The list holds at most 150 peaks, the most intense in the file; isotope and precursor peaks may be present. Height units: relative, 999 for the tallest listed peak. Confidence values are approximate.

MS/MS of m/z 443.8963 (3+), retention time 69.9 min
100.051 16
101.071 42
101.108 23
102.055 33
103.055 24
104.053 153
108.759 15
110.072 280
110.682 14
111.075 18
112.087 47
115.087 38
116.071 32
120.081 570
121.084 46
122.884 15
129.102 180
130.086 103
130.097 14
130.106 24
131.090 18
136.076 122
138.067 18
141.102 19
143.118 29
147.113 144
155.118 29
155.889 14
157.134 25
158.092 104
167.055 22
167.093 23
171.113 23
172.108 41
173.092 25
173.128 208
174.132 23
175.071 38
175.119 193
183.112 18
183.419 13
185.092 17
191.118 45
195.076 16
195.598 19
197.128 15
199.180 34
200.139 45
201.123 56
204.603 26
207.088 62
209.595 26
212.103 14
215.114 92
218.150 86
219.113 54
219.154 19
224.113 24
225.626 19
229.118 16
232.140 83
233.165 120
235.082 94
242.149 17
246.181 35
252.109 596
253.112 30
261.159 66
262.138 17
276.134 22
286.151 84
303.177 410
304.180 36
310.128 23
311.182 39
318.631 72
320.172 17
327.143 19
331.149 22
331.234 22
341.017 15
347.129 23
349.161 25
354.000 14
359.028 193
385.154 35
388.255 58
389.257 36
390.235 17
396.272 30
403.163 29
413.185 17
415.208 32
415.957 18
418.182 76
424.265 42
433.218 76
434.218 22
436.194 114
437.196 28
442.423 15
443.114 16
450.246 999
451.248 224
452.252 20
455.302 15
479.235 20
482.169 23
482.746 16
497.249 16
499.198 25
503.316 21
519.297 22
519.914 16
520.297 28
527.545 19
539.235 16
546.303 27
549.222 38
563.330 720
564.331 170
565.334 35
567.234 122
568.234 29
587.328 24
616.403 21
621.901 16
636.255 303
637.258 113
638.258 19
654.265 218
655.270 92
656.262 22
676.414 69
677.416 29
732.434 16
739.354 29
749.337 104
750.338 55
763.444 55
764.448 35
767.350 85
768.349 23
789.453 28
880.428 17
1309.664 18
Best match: HNPSMSILFAGR 99%
Calculated mass: 1328.6659 Da
Error: +0.8 ppm
Share of listed intensity explained: 75%
What each peak is:
  104.053 M immonium
  110.072 H immonium
  111.075 H immonium M+1
  112.087 R-NH3 immonium
  120.081 F immonium
  121.084 F immonium M+1
  158.092 y1-NH3
  173.128 int(SI-CO)
  174.132 int(SI-CO) M+1
  175.119 y1
  183.112 int(SI-H2O)
  185.092 int(PS)
  191.118 int(FA-CO)
  201.123 int(SI)
  209.595 b4-H2O 2+
  212.103 int(NP)
  215.114 y2-NH3
  219.113 int(FA)
  224.113 a2
  225.626 y4 2+
  232.140 y2
  233.165 int(LF-CO)
  235.082 b2-NH3
  252.109 b2
  253.112 b2 M+1
  261.159 int(LF)
  276.134 int(FAG)
  286.151 y3-NH3
  303.177 y3
  304.180 y3 M+1
  318.631 b6-H2O 2+
  331.149 b3-H2O
  349.161 b3
  403.163 int(PSMS)
  418.182 b4-H2O
  433.218 y4-NH3
  434.218 y4-NH3 M+1
  436.194 b4
  437.196 b4 M+1
  450.246 y4
  451.248 y4 M+1
  452.252 y4 M+2
  482.746 y9-NH3 2+
  539.235 a5
  546.303 y5-NH3
  549.222 b5-H2O
  563.330 y5
  564.331 y5 M+1
  565.334 y5 M+2
  567.234 b5
  568.234 b5 M+1
  636.255 b6-H2O
  637.258 b6-H2O M+1
  638.258 b6-H2O M+2
  654.265 b6
  655.270 b6 M+1
  676.414 y6
  677.416 y6 M+1
  739.354 a7
  749.337 b7-H2O
  750.338 b7-H2O M+1
  763.444 y7
  764.448 y7 M+1
  767.350 b7
  768.349 b7 M+1
  880.428 b8

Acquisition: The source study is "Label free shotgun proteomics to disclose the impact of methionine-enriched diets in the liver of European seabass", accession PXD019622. The sample is from Dicentrarchus labrax. Experimental condition: material: liver; time: 85 days of feeding. enzyme=trypsin. The experiment used Q Exactive as its mass spectrometer.